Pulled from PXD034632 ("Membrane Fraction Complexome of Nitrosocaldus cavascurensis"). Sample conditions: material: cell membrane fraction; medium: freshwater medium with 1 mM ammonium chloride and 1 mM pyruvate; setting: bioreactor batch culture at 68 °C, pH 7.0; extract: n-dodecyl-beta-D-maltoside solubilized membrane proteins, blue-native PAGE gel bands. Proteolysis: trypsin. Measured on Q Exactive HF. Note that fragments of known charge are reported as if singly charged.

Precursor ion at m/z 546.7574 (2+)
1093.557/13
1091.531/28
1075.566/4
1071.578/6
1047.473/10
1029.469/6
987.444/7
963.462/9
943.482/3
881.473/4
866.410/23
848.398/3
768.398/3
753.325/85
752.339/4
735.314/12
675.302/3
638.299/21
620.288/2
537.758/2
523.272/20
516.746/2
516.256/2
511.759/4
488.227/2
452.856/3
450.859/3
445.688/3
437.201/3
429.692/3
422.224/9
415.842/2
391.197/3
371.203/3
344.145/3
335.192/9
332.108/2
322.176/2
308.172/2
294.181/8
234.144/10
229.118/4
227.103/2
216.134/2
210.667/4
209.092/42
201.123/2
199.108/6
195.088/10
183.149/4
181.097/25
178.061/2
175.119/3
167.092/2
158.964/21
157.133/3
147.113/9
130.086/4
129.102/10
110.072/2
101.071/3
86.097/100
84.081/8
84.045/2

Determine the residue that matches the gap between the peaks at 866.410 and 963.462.
Taking the difference yields 97.052, in agreement with proline (P), residue mass 97.053.

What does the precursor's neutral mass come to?
1091.500 Da, found by subtracting 1.00728 from the m/z and multiplying the difference by 2.

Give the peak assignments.
- 84.045: Imm-E-18
- 84.081: Imm-K-17
- 86.097: Imm-L/I
- 129.102: y1-18
- 130.086: y1-17
- 147.113: y1
- 199.108: a2
- 201.123: IN(+0.98)-28 internal
- 209.092: b2-18
- 216.134: y2-18
- 227.103: b2
- 229.118: IN(+0.98) internal
- 234.144: y2
- 322.176: b3-18
- 332.108: N(+0.98)DT internal
- 335.192: y3
- 344.145: IN(+0.98)D internal
- 422.224: y4
- 437.201: b4-18
- 523.272: y5
- 620.288: y6-18
- 638.299: y6
- 735.314: y7-18
- 753.325: y7
- 848.398: y8-18
- 866.410: y8
- 963.462: y9

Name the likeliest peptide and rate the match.
1) EPIN(+0.98)DTSTSK | 0.99